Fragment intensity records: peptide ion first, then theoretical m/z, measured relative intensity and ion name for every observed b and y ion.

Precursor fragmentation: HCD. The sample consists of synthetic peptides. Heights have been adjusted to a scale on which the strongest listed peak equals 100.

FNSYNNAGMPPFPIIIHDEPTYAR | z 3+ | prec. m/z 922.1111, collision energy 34
> 175.119/100 <y1>
> 607.320/15 <y5>
> 712.880/18 <y12^2+>
> 736.362/35 <y6>
> 834.941/15 <y14^2+>
> 851.389/17 <y7>
> 883.467/100 <y15^2+>
> 988.448/28 <y8>
> 1101.532/21 <y9>
> 1424.753/28 <y12>

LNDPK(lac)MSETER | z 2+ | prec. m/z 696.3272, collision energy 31
> 175.119/86 <y1>
> 228.134/54 <b2>
> 304.162/10 <y2>
> 343.161/31 <b3>
> 405.209/13 <y3>
> 440.214/2 <b4>
> 476.724/15 <y7^2+>
> 525.250/100 <y8^2+>
> 534.252/5 <y4>
> 582.764/15 <y9^2+>
> 609.271/4 <b10^2+>
> 621.284/48 <y5>
> 639.785/6 <y10^2+>
> 752.324/69 <y6>
> 952.440/26 <y7>
> 1049.493/54 <y8>
> 1164.520/31 <y9>
> 1278.563/7 <y10>

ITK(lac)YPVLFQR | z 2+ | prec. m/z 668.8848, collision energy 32
> 175.119/48 <y1>
> 215.139/13 <b2>
> 303.178/8 <y2>
> 380.229/10 <y6^2+>
> 415.255/18 <b3>
> 450.246/9 <y3>
> 461.761/2 <y7^2+>
> 561.819/2 <y8^2+>
> 563.330/8 <y4>
> 578.318/8 <b4>
> 581.829/1 <b9^2+>
> 662.398/7 <y5>
> 759.451/100 <y6>
> 922.515/40 <y7>
> 1122.631/20 <y8>
> 1223.678/1 <y9>

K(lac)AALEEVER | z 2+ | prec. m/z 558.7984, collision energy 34
> 175.119/15 <y1>
> 272.160/21 <b2>
> 304.162/3 <y2>
> 343.198/42 <b3>
> 403.230/7 <y3>
> 456.282/1 <b4>
> 532.273/15 <y4>
> 585.324/1 <b5>
> 661.315/30 <y5>
> 774.399/34 <y6>
> 845.436/100 <y7>
> 916.473/48 <y8>

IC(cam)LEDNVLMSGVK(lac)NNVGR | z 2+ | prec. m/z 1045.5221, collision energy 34
> 175.119/20 <y1>
> 232.140/14 <y2>
> 331.209/5 <y3>
> 445.252/9 <y4>
> 516.249/6 <b4>
> 559.295/16 <y5>
> 759.411/22 <y6>
> 858.479/7 <y7>
> 915.501/38 <y8>
> 1002.533/72 <y9>
> 1133.573/76 <y10>
> 1246.657/100 <y11>
> 1345.726/17 <y12>
> 1459.769/16 <y13>
> 1574.796/16 <y14>
> 1703.838/10 <y15>
> 1816.922/8 <y16>

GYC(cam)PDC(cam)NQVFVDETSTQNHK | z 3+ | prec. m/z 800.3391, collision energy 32
> 147.113/100 <y1>
> 221.092/32 <b2>
> 284.172/5 <y2>
> 357.680/1 <y6^2+>
> 381.123/23 <b3>
> 398.215/17 <y3>
> 408.204/1 <y7^2+>
> 478.175/5 <b4>
> 526.273/1 <y4>
> 530.239/6 <y9^2+>
> 579.773/1 <y10^2+>
> 627.321/13 <y5>
> 714.353/15 <y6>
> 815.401/15 <y7>
> 903.907/2 <y15^2+>
> 944.443/15 <y8>
> 961.421/8 <y16^2+>
> 995.335/3 <b8>
> 1009.947/27 <y17^2+>
> 1059.470/28 <y9>
> 1158.539/10 <y10>
> 1305.607/24 <y11>
> 1404.675/6 <y12>